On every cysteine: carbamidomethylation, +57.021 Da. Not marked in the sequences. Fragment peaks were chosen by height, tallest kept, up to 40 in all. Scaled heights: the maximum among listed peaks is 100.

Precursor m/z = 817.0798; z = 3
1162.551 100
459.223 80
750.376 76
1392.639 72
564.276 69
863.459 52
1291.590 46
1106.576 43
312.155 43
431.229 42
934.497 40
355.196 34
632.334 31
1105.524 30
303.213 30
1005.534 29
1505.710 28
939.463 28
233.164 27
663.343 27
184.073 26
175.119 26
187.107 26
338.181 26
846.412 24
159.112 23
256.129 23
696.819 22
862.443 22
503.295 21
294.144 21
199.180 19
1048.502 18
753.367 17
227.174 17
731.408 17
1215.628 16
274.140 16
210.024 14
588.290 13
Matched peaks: 175.119 (y1 +R), 303.213 (y2 +K), 503.295 (y4 +AE), 632.334 (y5 +E), 731.408 (y6 +V), 862.443 (y7 +M), 1048.502 (y9 +GE), 1105.524 (y10 +G), 1162.551 (y11 +G), 1291.590 (y12 +E), 1392.639 (y13 +T), 696.819 (y13 2+), 1505.710 (y14 +L), 753.367 (y14 2+), 846.412 (y16 2+ +SV), 939.463 (y18 2+ +SV), 312.155 (b3 +(-17.03)-QSI), 459.223 (b4 +F), 294.144 (b3-H2O), 431.229 (a4), 159.112 (internal-SV-CO), 187.107 (internal-SV), 256.129 (internal-SVS-H2O), 274.140 (internal-SVS)
Candidates, best first:
- (-17.03)-QSIFISVSVLTEGGGEMVEAEKR: 0.99
Modifications: cyclisation to pyroglutamate on the N-terminus
Molecular formula: C106H173N27O37S
Precursor error: -1.3 ppm
Intensity explained: 60%
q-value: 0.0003
Precursor neutral mass: 2448.218 Da

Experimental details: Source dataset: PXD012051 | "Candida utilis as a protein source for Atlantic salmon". Organism(s): Salmo salar. Experimental condition: material: blood plasma. Digested with trypsin. What were the spectra measured on? Q Exactive.